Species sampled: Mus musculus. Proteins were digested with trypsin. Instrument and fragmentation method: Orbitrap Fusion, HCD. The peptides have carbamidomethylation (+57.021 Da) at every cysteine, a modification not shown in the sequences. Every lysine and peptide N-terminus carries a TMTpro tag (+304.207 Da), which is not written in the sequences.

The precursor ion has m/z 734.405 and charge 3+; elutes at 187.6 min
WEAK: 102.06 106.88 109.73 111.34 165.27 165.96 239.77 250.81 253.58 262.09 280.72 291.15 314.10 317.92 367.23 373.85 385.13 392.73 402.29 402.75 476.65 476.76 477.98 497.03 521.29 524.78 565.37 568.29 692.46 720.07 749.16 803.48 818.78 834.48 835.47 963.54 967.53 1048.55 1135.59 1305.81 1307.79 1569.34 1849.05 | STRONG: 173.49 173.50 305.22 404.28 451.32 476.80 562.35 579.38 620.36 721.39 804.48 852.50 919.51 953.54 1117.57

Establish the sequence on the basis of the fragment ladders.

From precursor m/z 734.405 and charge 3+, the neutral mass comes to 2200.193 Da.

For the y series, read from the C-terminus and start from water plus a proton (19.018):
y1 451.32: +432.30 = K(+304.21)
y2 579.38: +128.06 = Q
y3 692.46: +113.08 = L/I
y4 852.50: +160.04 = C(+57.02)
y5 953.54: +101.04 = T
Subtract the last y ion from the whole peptide (MH+): 1247.66 = a gap (residues unknown)

b ions in order from the N-terminus, measured from a proton (1.007):
b2 521.29: +520.28 = possibly D + T, or E + S, after taking off the terminal +304.21
b3 620.36: +99.07 = V
b5 804.48: +184.12 = possibly A + L/I
b6 919.51: +115.03 = D
b7 1048.55: +129.04 = E
b8 1135.59: +87.04 = S

b 1135.59 plus y 953.54 differs from the neutral mass plus two protons by 113.08 = L/I

Sequence with mass gaps: {520.28}V{184.12}DESLTCLQK. Mass does not tell L from I, so L stands for either.

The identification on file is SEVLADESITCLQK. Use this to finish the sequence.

520.28 = [+304.2071]-SE (calculated 520.282)
184.12 = LA (calculated 184.121)
Its calculated mass is 2200.191 Da, and the precursor gives 2200.193.

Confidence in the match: 99%
Peak annotations: y1 451.32, y2 579.38, y3 692.46, y4 852.50, y5 953.54, b2 521.29, b3 620.36, b5 804.48, b6 919.51, b7 1048.55, b8 1135.59, y2-NH3 562.35, y4-NH3 835.47, b8-H2O 1117.57, immonium E 102.06, tag ion 305.22